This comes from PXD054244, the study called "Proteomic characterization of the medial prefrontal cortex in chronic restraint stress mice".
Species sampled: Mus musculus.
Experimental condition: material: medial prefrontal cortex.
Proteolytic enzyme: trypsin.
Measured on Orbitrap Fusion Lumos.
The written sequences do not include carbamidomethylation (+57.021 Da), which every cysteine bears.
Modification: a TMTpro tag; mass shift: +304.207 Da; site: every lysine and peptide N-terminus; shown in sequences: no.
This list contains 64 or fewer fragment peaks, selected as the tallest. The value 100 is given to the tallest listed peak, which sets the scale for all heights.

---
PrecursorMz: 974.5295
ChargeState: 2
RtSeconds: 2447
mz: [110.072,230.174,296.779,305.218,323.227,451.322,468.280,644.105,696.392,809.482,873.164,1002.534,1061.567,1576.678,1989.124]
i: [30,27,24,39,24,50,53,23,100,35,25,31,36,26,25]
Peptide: YLDLHDCYLK (confidence 99%)
Molecular formula: C77[13C]14H140N16[15N]4O24S | Calculated monoisotopic mass: 1947.0421 Da | Intensity explained: 68% | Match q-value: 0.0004 | Order taken from the database: L2-D3, C7-L9
Peak assignments: 110.072 = immonium H | 305.218 = whole tag | 451.322 = y1 | 468.280 = b1 | 696.392 = b3 | 809.482 = b4 | 1002.534 = y5 | 1061.567 = b6